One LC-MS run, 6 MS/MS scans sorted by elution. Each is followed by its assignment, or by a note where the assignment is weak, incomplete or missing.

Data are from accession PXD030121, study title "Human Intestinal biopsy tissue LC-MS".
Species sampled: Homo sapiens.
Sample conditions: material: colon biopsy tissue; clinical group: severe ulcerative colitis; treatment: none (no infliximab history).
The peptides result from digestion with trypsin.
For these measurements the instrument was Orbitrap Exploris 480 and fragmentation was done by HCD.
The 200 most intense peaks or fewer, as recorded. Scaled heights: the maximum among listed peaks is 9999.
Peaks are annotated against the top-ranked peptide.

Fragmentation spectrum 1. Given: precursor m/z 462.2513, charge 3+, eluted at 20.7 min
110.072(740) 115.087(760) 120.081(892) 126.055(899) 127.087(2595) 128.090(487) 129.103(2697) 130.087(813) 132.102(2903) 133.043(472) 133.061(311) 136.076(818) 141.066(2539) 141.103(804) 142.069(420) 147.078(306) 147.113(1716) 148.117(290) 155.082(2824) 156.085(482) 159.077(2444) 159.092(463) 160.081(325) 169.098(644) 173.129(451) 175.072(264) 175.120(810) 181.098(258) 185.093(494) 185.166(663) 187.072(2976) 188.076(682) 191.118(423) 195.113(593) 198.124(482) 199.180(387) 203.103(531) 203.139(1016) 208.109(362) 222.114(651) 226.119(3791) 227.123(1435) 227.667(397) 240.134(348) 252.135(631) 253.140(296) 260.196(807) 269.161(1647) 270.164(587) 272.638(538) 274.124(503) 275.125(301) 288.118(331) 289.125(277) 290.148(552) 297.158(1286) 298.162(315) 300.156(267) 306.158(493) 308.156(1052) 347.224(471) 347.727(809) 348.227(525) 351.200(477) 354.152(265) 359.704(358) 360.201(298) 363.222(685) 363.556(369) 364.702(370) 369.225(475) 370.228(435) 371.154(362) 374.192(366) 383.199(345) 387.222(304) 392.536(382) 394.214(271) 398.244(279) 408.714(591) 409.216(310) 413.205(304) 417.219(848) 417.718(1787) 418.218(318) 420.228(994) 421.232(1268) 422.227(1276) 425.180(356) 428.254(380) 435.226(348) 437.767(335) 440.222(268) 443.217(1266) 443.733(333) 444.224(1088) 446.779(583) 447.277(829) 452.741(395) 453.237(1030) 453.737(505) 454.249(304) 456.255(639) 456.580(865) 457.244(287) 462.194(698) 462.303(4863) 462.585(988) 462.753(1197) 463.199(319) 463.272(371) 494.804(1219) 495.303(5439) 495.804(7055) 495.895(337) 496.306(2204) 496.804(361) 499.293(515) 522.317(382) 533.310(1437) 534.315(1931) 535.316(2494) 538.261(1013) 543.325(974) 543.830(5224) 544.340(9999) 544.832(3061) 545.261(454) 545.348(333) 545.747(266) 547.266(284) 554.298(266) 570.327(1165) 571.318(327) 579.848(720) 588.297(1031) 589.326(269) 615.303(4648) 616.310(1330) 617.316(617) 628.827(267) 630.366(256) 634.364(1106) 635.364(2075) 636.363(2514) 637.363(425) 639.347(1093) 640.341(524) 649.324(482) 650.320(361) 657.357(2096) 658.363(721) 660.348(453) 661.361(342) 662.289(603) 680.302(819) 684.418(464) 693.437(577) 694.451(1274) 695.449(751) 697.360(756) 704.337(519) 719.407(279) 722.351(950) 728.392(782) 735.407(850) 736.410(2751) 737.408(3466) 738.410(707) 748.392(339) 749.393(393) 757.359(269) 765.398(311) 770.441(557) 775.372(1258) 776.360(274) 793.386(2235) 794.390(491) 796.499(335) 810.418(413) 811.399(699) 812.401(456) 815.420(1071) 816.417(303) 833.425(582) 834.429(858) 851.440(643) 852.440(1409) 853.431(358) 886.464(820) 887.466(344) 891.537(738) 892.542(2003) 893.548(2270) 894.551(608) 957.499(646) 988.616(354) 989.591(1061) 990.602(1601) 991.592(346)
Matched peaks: 175.120 (y1 +R), 306.158 (y2 +M), 443.217 (y3 +H), 222.114 (y3++), 272.638 (y4++ +T), 615.303 (y5 +A), 308.156 (y5++), 728.392 (y6 +I), 364.702 (y6++), 815.420 (y7 +S), 886.464 (y8 +A), 443.733 (y8++), 957.499 (y9 +A), 628.827 (y12++ +GEI), 428.254 (b4), 499.293 (b5 +A), 570.327 (b6 +A), 657.357 (b7 +S), 770.441 (b8 +I), 435.226 (y8-NH3++), 169.098 (b2-NH3), 297.158 (b3-H2O), 639.347 (b7-H2O), 640.341 (b7-NH3), 456.255 (precursor-H2O+++), 456.580 (precursor-NH3+++), 110.072 (Imm-H), 298.162 (b3-H2O isotope), 616.310 (y5 isotope), 617.316 (y5 2nd isotope), 658.363 (b7 isotope), 816.417 (y7 isotope), 887.466 (y8 isotope)
Peptide call: KGEIAASIATHMR (secure, 99%)
Modifications: none | Matched intensity: 14% | Cleavages seen: 10 of 12 | Residues whose order the peaks leave open: G2-I4

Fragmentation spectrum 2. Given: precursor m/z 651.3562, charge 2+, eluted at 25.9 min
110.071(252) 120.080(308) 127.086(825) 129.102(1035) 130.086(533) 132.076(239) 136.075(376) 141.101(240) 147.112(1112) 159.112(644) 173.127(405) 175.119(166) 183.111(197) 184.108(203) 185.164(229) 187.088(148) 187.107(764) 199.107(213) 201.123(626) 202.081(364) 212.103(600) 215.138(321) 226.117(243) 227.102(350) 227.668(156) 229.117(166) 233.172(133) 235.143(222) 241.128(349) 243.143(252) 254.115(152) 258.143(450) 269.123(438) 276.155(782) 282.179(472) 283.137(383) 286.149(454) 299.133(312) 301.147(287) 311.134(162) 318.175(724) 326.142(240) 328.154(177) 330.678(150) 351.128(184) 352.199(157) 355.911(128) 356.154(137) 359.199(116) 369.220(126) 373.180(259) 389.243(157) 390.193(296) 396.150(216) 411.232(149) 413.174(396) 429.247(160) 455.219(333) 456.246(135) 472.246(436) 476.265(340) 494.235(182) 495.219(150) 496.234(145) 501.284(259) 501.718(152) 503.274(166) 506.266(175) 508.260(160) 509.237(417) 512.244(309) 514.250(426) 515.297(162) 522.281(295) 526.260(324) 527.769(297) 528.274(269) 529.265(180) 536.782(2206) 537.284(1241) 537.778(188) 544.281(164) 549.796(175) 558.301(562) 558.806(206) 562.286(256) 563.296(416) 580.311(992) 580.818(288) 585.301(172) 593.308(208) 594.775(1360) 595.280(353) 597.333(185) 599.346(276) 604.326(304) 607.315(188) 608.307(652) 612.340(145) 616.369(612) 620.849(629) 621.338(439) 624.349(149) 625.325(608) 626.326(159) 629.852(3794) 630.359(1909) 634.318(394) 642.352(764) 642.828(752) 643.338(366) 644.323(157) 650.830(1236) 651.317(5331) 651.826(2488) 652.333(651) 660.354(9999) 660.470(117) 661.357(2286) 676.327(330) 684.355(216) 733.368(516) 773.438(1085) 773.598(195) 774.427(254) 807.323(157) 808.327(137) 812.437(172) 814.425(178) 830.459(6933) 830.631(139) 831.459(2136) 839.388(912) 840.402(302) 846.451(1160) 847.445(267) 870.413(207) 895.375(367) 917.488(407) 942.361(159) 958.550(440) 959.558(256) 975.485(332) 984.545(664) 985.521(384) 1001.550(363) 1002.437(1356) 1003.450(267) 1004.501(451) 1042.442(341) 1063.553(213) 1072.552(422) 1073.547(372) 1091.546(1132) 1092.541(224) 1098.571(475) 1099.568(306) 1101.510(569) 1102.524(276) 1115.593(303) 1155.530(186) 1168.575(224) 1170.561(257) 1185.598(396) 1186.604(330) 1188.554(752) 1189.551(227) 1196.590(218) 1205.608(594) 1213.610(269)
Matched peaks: 147.112 (y1 +K), 276.155 (y2 +E), 389.243 (y3 +I), 476.265 (y4 +S), 563.296 (y5 +S), 660.354 (y6 +P), 330.678 (y6++), 773.438 (y7 +L), 830.459 (y8 +G), 1001.550 (y9 +K[Carbamyl]), 501.284 (y9++), 1115.593 (y10 +N), 558.301 (y10++), 187.107 (b2 +VS), 301.147 (b3 +N), 472.246 (b4 +K[Carbamyl]), 529.265 (b5 +G), 642.352 (b6 +L), 129.102 (y1-H2O), 130.086 (y1-NH3), 258.143 (y2-H2O), 643.338 (y6-NH3), 812.437 (y8-H2O), 984.545 (y9-NH3), 1098.571 (y10-NH3), 549.796 (y10-NH3++), 1185.598 (y11-NH3), 593.308 (y11-NH3++), 283.137 (b3-H2O), 455.219 (b4-NH3), 512.244 (b5-NH3), 624.349 (b6-H2O), 625.325 (b6-NH3), 159.112 (a2), 642.828 (precursor-NH3++), 173.127 (int SI-CO), 183.111 (int SI-H2O), 201.123 (int SI), 202.081 (int SN), 286.149 (int NK[Carbamyl]), 373.180 (int SNK[Carbamyl]), 514.250 (int PSSIE), 558.806 (y10++ isotope), 626.326 (b6-NH3 isotope), 661.357 (y6 isotope), 831.459 (y8 isotope), 1099.568 (y10-NH3 isotope), 1186.604 (y11-NH3 isotope)
Peptide call: VSNK[Carbamyl]GLPSSIEK (probable, 90%)
Modifications: carbamylation on K4 | Matched intensity: 42% | Cleavages seen: 10 of 11 | Residues whose order the peaks leave open: V1-S2

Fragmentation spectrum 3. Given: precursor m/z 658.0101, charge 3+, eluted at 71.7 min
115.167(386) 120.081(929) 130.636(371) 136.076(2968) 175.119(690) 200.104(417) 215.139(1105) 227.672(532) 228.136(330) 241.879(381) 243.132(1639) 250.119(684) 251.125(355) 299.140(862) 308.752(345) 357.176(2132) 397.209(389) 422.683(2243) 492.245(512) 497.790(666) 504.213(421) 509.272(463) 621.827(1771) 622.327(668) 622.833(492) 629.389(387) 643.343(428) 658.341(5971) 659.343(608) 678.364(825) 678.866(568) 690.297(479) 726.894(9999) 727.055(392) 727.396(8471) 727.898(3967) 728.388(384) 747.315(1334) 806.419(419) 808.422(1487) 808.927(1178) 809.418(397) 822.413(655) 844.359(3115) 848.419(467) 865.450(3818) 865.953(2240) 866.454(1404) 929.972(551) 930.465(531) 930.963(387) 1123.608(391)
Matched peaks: 175.119 (y1 +R), 629.389 (y5), 497.790 (y9++), 621.827 (y11++ +PE[Cation:Na]), 678.364 (y12++ +I), 726.894 (y13++ +P), 808.422 (y14++ +Y), 865.450 (y15++ +N), 929.972 (y16++ +E), 243.132 (b2 +LE), 357.176 (b3 +N), 215.139 (a2), 136.076 (Imm-Y), 622.327 (y11++ isotope), 622.833 (y11++ 2nd isotope), 678.866 (y12++ isotope), 727.396 (y13++ isotope), 727.898 (y13++ 2nd isotope), 808.927 (y14++ isotope), 865.953 (y15++ isotope), 866.454 (y15++ 2nd isotope)
Peptide call: LENYPIPEPGPNEVLLR + a sodium ion in place of a proton (+21.982 Da) (site open) (probable, 90%)

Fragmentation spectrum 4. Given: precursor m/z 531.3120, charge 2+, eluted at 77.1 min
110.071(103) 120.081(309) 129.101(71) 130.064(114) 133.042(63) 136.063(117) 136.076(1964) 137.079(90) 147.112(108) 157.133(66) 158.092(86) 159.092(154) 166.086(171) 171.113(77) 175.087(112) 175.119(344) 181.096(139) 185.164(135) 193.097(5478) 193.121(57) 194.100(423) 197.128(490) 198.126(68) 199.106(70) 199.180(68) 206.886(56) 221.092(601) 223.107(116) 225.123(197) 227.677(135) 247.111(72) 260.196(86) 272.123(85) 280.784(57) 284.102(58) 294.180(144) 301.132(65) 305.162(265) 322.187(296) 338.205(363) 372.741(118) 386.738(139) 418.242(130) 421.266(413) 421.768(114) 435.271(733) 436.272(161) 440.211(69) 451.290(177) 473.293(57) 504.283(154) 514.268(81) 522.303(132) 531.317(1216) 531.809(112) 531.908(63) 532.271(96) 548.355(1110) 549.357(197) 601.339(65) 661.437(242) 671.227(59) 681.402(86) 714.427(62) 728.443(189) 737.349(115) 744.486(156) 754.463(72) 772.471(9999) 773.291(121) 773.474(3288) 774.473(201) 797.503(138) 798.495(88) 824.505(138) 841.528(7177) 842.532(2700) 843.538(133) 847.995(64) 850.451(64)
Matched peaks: 175.119 (y1 +R), 322.187 (y2 +F), 435.271 (y3 +L), 548.355 (y4 +L), 661.437 (y5 +L), 372.741 (y6++ +T[Dehydrated]), 841.528 (y7 +P), 421.266 (y7++), 221.092 (b2 +GY), 514.268 (b5 +PT[Dehydrated]L), 158.092 (y1-NH3), 305.162 (y2-NH3), 418.242 (y3-NH3), 824.505 (y7-NH3), 193.097 (a2), 522.303 (precursor-H2O++), 181.096 (int PT[Dehydrated]), 197.128 (int T[Dehydrated]L), 294.180 (int PT[Dehydrated]L), 120.081 (Imm-F), 136.076 (Imm-Y), 137.079 (Imm-Y isotope), 194.100 (a2 isotope), 421.768 (y7++ isotope), 436.272 (y3 isotope), 549.357 (y4 isotope), 842.532 (y7 isotope), 843.538 (y7 2nd isotope)
Peptide call: GYPT[Dehydrated]LLLFR (probable, 90%)
Modifications: dehydration on T4 | Matched intensity: 55% | Cleavages seen: 7 of 8 | Residues whose order the peaks leave open: G1-Y2

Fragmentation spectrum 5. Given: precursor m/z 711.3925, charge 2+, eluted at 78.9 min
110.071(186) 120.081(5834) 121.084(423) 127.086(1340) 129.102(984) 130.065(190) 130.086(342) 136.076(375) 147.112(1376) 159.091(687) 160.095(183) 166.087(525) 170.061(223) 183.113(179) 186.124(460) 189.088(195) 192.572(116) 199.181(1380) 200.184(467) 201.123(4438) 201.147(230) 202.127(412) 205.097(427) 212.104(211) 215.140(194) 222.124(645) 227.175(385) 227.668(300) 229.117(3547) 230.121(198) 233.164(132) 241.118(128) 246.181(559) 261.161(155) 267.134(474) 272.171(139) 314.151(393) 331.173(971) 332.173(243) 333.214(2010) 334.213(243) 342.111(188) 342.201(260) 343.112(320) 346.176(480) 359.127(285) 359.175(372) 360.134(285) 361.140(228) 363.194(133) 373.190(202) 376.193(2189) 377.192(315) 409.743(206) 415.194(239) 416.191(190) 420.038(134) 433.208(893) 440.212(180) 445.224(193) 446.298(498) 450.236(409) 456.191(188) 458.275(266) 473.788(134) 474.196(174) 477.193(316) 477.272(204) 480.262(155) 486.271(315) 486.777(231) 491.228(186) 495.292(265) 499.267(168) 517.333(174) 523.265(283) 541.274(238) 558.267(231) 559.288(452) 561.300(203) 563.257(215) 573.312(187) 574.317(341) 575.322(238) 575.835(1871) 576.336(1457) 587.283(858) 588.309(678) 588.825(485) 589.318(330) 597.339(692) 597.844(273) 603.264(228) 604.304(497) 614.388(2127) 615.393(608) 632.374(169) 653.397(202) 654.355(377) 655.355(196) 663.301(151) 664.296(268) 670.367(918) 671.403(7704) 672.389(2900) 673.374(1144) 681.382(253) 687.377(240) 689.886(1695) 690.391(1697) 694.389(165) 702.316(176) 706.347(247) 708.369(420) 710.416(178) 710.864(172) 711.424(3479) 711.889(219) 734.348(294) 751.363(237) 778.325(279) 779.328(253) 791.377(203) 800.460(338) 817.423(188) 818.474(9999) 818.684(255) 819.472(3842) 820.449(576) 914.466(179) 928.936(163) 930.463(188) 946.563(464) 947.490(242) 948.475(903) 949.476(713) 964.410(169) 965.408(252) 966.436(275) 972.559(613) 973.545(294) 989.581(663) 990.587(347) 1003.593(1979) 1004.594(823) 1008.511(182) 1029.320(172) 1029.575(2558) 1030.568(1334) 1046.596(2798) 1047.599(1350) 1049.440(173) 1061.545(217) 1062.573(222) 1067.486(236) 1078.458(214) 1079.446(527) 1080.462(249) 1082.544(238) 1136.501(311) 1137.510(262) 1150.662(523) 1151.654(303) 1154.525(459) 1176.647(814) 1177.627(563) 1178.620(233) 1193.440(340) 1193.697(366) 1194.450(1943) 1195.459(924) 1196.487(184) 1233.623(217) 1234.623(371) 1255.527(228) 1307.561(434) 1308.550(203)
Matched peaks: 147.112 (y1 +K), 246.181 (y2 +V), 333.214 (y3 +S), 446.298 (y4 +L), 517.333 (y5 +A), 614.388 (y6 +P), 671.403 (y7 +G), 818.474 (y8 +F), 409.743 (y8++), 989.581 (y9 +K[Carbamyl]), 495.292 (y9++), 1046.596 (y10 +G), 597.339 (y11++ +F), 229.117 (b2 +DL), 376.193 (b3 +F), 433.208 (b4 +G), 604.304 (b5 +K[Carbamyl]), 751.363 (b6 +F), 129.102 (y1-H2O), 130.086 (y1-NH3), 653.397 (y7-H2O), 800.460 (y8-H2O), 972.559 (y9-NH3), 1029.575 (y10-NH3), 1176.647 (y11-NH3), 588.825 (y11-NH3++), 415.194 (b4-H2O), 587.283 (b5-NH3), 734.348 (b6-NH3), 791.377 (b7-NH3), 201.123 (a2), 205.097 (int FG), 233.164 (int LF-CO), 261.161 (int LF), 373.190 (int FGPA), 523.265 (int FGK[Carbamyl]F), 120.081 (Imm-F), 121.084 (Imm-F isotope), 202.127 (a2 isotope), 230.121 (b2 isotope), 597.844 (y11++ isotope), 615.393 (y6 isotope), 819.472 (y8 isotope), 990.587 (y9 isotope), 1047.599 (y10 isotope)
Peptide call: DLFGK[Carbamyl]FGPALSVK (probable, 90%)
Modifications: carbamylation on K5 | Matched intensity: 52% | Cleavages seen: 11 of 12 | Residues whose order the peaks leave open: D1-L2

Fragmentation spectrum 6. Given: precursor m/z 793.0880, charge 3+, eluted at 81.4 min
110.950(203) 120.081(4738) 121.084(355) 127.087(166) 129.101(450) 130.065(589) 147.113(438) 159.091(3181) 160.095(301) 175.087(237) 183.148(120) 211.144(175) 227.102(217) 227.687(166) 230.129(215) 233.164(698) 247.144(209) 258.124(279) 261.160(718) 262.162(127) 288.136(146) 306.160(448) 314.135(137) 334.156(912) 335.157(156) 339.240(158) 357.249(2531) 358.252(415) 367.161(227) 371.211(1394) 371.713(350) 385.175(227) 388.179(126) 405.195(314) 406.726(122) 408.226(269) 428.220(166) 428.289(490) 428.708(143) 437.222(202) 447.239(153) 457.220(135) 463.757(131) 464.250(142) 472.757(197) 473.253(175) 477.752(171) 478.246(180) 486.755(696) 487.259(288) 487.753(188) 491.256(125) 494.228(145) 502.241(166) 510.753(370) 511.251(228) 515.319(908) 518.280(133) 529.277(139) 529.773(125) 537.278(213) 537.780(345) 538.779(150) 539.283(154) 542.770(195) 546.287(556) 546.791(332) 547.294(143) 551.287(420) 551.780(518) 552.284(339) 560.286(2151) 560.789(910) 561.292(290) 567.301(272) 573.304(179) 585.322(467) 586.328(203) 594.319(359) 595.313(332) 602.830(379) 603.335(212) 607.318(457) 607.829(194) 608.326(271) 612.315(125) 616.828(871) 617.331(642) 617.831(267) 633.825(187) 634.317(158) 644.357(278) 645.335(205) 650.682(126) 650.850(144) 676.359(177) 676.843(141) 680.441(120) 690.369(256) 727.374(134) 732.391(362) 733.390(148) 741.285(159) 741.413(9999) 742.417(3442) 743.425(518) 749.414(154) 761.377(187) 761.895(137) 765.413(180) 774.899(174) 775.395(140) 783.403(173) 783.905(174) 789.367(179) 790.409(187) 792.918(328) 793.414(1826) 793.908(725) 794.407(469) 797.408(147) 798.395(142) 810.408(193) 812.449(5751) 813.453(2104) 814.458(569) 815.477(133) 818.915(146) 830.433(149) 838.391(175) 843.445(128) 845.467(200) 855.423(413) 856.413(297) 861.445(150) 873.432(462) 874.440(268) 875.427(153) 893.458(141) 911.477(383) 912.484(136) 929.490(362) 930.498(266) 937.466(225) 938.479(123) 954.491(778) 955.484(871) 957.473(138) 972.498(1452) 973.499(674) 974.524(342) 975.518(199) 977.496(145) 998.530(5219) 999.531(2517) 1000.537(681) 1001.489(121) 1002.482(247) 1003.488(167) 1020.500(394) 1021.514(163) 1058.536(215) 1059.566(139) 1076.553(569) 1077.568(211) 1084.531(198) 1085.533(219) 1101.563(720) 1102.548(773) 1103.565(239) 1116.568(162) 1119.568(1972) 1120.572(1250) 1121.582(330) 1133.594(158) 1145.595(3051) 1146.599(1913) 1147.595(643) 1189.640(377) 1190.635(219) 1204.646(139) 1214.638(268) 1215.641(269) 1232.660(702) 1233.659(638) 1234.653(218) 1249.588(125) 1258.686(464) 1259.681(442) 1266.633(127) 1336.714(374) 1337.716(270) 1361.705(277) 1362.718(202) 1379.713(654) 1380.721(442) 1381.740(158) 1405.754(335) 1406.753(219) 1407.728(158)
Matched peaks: 147.113 (y1 +K), 357.249 (y3 +PL), 428.289 (y4 +A), 515.319 (y5 +S), 644.357 (y6 +E), 741.413 (y7 +P), 371.211 (y7++), 812.449 (y8 +A), 406.726 (y8++), 998.530 (y9 +W), 1145.595 (y10 +F), 573.304 (y10++), 1258.686 (y11 +I), 1405.754 (y12 +F), 388.179 (b3 +ESK[Carbamyl]), 873.432 (b7), 437.222 (b7++), 972.498 (b8 +V), 486.755 (b8++), 1119.568 (b9 +F), 560.286 (b9++), 1232.660 (b10 +I), 616.828 (b10++), 1379.713 (b11 +F), 690.369 (b11++), 783.403 (b12++ +W), 818.915 (b13++ +A), 129.101 (y1-H2O), 339.240 (y3-H2O), 491.256 (y9-NH3++), 855.423 (b7-H2O), 856.413 (b7-NH3), 428.220 (b7-H2O++), 428.708 (b7-NH3++), 954.491 (b8-H2O), 955.484 (b8-NH3), 477.752 (b8-H2O++), 478.246 (b8-NH3++), 1101.563 (b9-H2O), 1102.548 (b9-NH3), 551.287 (b9-H2O++), 551.780 (b9-NH3++), 1214.638 (b10-H2O), 1215.641 (b10-NH3), 607.829 (b10-H2O++), 1361.705 (b11-H2O), 774.899 (b12-NH3++), 810.408 (b13-NH3++), 1002.482 (b17-NH3++), 183.148 (int PL-CO), 211.144 (int PL), 227.102 (int PE), 230.129 (int WA-CO), 233.164 (int FI-CO), 247.144 (int VF), 258.124 (int WA), 261.160 (int FI), 306.160 (int FW-CO), 314.135 (int PES), 334.156 (int FW), 405.195 (int FWA), 408.226 (int FIF), 447.239 (int IFW), 502.241 (int FWAP), 595.313 (int PESAPL), 120.081 (Imm-F), 159.091 (Imm-W), 121.084 (Imm-F isotope), 160.095 (Imm-W isotope), 262.162 (int FI isotope), 335.157 (int FW isotope), 358.252 (y3 isotope), 371.713 (y7++ isotope), 487.259 (b8++ isotope), 552.284 (b9-NH3++ isotope), 560.789 (b9++ isotope), 561.292 (b9++ 2nd isotope), 608.326 (b10-H2O++ isotope), 617.331 (b10++ isotope), 617.831 (b10++ 2nd isotope), 742.417 (y7 isotope), 743.425 (y7 2nd isotope), 775.395 (b12-NH3++ isotope), 783.905 (b12++ isotope), 813.453 (y8 isotope), 814.458 (y8 2nd isotope), 874.440 (b7 isotope), 973.499 (b8 isotope), 999.531 (y9 isotope), 1000.537 (y9 2nd isotope), 1120.572 (b9 isotope), 1121.582 (b9 2nd isotope), 1146.599 (y10 isotope), 1147.595 (y10 2nd isotope), 1233.659 (b10 isotope), 1234.653 (b10 2nd isotope), 1259.681 (y11 isotope), 1362.718 (b11-H2O isotope), 1380.721 (b11 isotope), 1406.753 (y12 isotope)
Peptide call: ESK[Carbamyl]KEDLVFIFWAPESAPLK (uncertain, 40%) or ESKK[Carbamyl]EDLVFIFWAPESAPLK (uncertain, 40%)